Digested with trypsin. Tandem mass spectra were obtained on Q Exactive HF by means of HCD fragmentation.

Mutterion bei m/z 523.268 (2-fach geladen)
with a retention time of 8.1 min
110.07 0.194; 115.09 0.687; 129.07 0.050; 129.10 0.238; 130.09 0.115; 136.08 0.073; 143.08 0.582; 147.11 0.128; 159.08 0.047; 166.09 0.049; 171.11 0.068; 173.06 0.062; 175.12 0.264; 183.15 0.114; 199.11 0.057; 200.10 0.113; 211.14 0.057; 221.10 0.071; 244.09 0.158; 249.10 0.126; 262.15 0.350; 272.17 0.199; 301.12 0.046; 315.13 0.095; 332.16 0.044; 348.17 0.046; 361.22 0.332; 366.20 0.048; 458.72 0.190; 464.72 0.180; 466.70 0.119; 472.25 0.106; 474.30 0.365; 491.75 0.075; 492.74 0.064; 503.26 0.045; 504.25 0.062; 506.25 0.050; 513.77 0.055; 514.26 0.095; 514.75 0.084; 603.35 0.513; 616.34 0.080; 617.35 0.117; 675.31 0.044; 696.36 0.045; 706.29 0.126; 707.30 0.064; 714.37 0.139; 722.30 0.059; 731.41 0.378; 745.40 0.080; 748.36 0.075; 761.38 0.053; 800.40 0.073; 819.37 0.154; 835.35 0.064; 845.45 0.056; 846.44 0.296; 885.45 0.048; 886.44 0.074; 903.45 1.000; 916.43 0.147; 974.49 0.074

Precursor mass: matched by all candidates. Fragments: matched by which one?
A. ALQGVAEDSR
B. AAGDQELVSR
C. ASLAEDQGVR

B (AAGDQELVSR). Matched b and y fragment ions: 3 for A, 13 for B and 3 for C.

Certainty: 99%
Peak assignments: 175.12 y1, 262.15 y2, 361.22 y3, 474.30 y4, 603.35 y5, 731.41 y6, 366.20 y6(2+), 846.44 y7, 903.45 y8, 974.49 y9, 143.08 b2, 200.10 b3, 315.13 b4, 714.37 y6-17, 885.45 y8-18, 115.09 a2, 514.26 parent-18(2+), 514.75 parent-17(2+), 129.07 int AG, 173.06 int GD, 244.09 int DQ, 301.12 int GDQ